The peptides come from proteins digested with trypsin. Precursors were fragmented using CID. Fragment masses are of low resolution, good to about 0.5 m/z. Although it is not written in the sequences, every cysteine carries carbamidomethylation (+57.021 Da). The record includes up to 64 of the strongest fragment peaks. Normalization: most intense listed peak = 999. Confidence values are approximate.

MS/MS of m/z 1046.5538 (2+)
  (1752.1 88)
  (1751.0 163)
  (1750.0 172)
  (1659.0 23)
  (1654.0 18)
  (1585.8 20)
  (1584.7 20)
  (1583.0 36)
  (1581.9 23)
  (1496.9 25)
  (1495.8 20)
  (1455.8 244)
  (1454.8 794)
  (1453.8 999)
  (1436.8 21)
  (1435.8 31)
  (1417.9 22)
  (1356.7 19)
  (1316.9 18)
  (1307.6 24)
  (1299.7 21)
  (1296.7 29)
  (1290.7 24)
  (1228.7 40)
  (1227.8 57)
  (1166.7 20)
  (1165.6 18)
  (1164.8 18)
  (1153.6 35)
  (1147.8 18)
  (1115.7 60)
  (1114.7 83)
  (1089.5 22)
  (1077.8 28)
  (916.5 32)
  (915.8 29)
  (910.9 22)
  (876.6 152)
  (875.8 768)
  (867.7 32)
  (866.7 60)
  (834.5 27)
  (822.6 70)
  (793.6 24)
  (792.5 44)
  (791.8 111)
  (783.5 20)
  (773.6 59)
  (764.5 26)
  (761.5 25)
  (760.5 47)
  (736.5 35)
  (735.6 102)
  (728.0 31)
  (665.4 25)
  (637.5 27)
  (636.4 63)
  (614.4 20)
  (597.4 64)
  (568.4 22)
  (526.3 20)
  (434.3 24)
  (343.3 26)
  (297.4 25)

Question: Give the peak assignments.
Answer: 434.3 y4, 597.4 y5 +Y, 760.5 y6 +Y, 1114.7 y10, 1227.8 y11 +L, 1453.8 y13 +PE, 1581.9 y14 +K, 791.8 y14^2, 1750.0 y16 +PA, 875.8 y16^2, 343.3 b3 +NEV, 736.5 b7, 1077.8 b10 +ELV, 1164.8 b11 +S, 1495.8 b14 +PAY, 1659.0 b15 +Y, 1435.8 y13-H2O, 1147.8 b11-NH3, 761.5 y6 iso1, 1115.7 y10 iso1, 1228.7 y11 iso1, 1454.8 y13 iso1, 1751.0 y16 iso1

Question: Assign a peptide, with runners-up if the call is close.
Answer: {"NEVPAKPELVSPAYYTSVK": 0.99}

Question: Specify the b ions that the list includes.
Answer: b3, b7, b10, b11, b14 and b15.

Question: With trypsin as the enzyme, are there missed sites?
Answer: None were missed.

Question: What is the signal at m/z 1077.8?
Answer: Identity of m/z 1077.8: b10 - the first 10 residues (NEVPAKPELV), charge 1+.

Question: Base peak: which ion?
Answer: Identity of m/z 1453.8: y13 - the last 13 residues (PELVSPAYYTSVK), charge 1+.